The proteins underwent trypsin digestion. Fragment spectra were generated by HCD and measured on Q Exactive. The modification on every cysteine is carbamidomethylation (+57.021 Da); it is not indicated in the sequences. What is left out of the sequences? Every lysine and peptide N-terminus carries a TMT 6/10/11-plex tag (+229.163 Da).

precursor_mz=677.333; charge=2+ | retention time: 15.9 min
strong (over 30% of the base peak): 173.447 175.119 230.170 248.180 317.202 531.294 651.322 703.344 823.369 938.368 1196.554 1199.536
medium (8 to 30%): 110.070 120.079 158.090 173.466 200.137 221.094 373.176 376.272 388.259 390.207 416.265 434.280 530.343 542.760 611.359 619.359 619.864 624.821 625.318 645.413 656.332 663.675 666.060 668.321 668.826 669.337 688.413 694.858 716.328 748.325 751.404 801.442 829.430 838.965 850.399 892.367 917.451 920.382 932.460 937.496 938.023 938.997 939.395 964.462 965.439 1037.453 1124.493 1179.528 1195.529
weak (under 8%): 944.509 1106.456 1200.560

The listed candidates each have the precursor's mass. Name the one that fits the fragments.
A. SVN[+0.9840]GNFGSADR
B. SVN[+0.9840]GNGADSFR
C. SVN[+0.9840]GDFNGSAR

Which one? C, SVN[+0.9840]GDFNGSAR. Counting the matched b and y ions gives 7 for A, 7 for B and 12 for C.

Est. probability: 99%
Marked peaks: 120.079 imm(F), 158.090 y1-NH3+, 175.119 y1+, 230.170 whole tag, 317.202 b1+, 373.176 y4-NH3+, 390.207 y4+, 416.265 b2+, 531.294 b3+, 651.322 y6+, 668.321 p-H2O++, 668.826 p-NH3++, 703.344 b5+, 748.325 y7-H2O+, 823.369 y8+, 850.399 b6+, 920.382 y9-H2O+, 964.462 b7+, 1037.453 y10+, 1179.528 b10+